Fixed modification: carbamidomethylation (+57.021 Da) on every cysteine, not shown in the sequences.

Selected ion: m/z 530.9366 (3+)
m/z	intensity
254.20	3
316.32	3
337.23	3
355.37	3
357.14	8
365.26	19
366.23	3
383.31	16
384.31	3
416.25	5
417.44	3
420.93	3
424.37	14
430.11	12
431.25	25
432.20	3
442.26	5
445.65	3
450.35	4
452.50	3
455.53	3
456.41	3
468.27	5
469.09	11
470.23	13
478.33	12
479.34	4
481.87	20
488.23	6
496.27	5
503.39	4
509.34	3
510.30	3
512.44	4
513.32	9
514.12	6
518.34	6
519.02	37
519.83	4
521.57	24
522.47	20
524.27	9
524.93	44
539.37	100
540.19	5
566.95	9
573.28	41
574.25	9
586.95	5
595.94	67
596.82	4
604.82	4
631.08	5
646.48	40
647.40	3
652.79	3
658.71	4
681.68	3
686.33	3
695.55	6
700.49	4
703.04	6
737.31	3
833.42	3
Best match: EGLTIDDSEKAKER
Confidence in the match: 0.99
Chemical formula: C65H111N19O27
Calculated mass: 1589.7897 Da
Cleavages seen: 8 of 13
Precursor neutral mass: 1589.788 Da
Order taken from the database: E1-G2, S8-K10, A11-K12, E13-R14
Identified fragments: 383.31 = b4-H2O; 384.31 = b4-H2O iso1; 424.37 = y7++; 430.11 = b12+++; 431.25 = y11+++; 469.09 = y12+++; 481.87 = y8++; 503.39 = y4; 524.93 = precursor-H2O+++; 539.37 = y9++; 595.94 = y10++; 646.48 = y11++

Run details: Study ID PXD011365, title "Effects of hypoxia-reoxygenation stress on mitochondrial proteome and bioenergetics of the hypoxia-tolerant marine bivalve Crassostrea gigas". The sample was taken from Magallana gigas. Recorded for this sample: material: gill mitochondria; extract: phosphoprotein-enriched mitochondrial proteins. The sample was digested using trypsin. Fragments were measured at unit resolution, so match them within 0.5 m/z.